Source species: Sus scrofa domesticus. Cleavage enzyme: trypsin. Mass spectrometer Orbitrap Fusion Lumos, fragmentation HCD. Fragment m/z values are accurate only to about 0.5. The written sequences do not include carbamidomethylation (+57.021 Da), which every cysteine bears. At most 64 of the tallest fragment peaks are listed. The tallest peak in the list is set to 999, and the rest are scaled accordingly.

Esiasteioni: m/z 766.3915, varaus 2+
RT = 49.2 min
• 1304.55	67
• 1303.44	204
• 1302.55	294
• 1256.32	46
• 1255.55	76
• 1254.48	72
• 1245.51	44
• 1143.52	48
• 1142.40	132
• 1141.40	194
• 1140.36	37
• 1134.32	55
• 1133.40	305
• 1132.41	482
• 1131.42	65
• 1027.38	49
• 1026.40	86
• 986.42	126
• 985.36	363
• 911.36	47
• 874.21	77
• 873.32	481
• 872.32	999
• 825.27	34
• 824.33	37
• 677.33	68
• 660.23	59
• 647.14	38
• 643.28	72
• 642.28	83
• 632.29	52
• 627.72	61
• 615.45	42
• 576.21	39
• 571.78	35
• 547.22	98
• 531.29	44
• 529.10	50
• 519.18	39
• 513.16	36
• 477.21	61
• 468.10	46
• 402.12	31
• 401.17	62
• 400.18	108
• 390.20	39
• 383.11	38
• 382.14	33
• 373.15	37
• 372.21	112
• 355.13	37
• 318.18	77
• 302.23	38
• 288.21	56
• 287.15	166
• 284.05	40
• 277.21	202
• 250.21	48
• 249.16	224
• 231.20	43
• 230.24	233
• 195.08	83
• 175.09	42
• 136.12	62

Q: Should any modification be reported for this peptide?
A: No modification to report.

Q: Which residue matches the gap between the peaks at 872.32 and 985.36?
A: They sit 113.04 apart, and that matches leucine or isoleucine (L/I) (residue mass 113.08).

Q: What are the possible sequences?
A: TQGLFLPEDENLR
Assignment confidence: very strong, 99%
Also possible: none found

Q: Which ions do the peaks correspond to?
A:
- y1, 175.09
- y4, 531.29
- y7, 872.32
- y8, 985.36
- y9, 1132.41
- y10, 1245.51
- y11, 1302.55
- b2, 230.24
- b3, 287.15
- b4, 400.18
- b5, 547.22
- b6, 660.23
- y4-18, 513.16
- b4-18, 382.14
- b4-17, 383.11
- b5-18, 529.10
- b6-18, 642.28
- a4, 372.21
- a5, 519.18
- a6, 632.29
- y7+i, 873.32
- y8+i, 986.42
- y9+i, 1133.40
- y11+i, 1303.44

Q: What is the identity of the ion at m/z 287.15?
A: m/z 287.15, ion b3, the first 3 residues (TQG), charge 1+.

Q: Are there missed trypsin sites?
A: No, none.

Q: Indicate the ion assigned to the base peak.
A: m/z 872.32 is labelled y7, which refers to the last 7 residues (PEDENLR), charge 1+.